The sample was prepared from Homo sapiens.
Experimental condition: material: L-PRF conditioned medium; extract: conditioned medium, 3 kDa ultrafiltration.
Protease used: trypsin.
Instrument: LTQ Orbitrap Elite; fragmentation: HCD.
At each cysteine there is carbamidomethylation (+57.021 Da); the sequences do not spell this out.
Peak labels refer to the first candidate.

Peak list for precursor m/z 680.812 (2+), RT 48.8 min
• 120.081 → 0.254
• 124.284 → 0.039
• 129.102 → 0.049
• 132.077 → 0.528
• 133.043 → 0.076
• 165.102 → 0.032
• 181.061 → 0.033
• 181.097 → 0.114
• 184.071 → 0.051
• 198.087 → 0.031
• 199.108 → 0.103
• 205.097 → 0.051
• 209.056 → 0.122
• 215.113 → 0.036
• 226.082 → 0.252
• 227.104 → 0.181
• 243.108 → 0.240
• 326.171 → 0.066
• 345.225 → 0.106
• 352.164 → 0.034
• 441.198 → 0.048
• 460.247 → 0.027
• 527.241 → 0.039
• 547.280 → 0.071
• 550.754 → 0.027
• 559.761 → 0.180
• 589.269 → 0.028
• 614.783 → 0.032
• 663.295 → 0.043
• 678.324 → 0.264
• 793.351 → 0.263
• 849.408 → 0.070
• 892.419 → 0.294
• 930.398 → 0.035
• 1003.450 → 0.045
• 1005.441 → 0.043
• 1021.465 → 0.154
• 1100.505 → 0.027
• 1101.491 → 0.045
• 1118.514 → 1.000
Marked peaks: y3 at 345.225, y4 at 460.247, y5 at 547.280, y6 at 678.324, y7 at 793.351, y8 at 892.419, y9 at 1021.465, y10 at 1118.514, y10²⁺ at 559.761, b2 at 243.108, y9-H2O at 1003.450, y10-H2O at 1100.505, y10-NH3 at 1101.491, y10-H2O²⁺ at 550.754, y11-H2O²⁺ at 614.783, b2-NH3 at 226.082, a2 at 215.113, internal-PE-CO at 199.108, internal-PE at 227.104, internal-PEV at 326.171, internal-PEVD at 441.198
Hits:
  NQPEVDMSDRGI | 0.99
Mods: none; Chemical formula: C54H89N17O22S; Intensity explained: 67%; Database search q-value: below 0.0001; Measured neutral mass: 1359.609 Da; Peptide ends: one end was not made by the enzyme; Order taken from the database: N1-Q2, R10-I12